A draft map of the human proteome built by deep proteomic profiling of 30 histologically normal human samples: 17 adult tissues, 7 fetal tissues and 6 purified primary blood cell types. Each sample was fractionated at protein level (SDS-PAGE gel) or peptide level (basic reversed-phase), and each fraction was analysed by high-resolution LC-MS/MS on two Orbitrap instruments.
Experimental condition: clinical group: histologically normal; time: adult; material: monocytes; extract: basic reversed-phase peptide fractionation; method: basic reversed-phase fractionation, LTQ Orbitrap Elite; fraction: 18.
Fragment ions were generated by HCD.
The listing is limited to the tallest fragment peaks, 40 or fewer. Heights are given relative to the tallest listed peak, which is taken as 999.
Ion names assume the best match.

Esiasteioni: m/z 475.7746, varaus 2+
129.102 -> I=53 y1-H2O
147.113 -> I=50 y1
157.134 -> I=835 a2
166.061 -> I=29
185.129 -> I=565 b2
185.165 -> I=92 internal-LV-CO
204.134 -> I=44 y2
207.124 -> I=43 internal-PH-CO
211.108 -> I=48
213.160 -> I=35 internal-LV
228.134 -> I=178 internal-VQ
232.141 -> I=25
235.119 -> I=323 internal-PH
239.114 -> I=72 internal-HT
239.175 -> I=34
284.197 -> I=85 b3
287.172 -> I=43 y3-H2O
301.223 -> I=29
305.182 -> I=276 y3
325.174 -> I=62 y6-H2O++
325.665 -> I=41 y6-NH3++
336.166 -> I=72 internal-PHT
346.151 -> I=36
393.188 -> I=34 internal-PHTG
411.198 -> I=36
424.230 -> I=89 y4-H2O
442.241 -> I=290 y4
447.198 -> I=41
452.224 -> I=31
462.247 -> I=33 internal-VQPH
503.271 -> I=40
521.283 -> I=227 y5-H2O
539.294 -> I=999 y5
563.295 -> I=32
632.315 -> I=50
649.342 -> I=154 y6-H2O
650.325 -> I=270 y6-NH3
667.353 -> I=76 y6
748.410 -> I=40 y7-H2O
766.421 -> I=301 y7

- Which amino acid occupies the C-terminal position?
  That is lysine (K).

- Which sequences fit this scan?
  ALVQPHTGK
Posterior probability: 0.99
Next best: none found

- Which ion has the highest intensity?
  The ion y5 accounts for m/z 539.294: the last 5 residues (PHTGK), charge 1+.

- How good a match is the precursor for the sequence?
  m/z calculated: 475.7745. Resulting error: +0.1 ppm.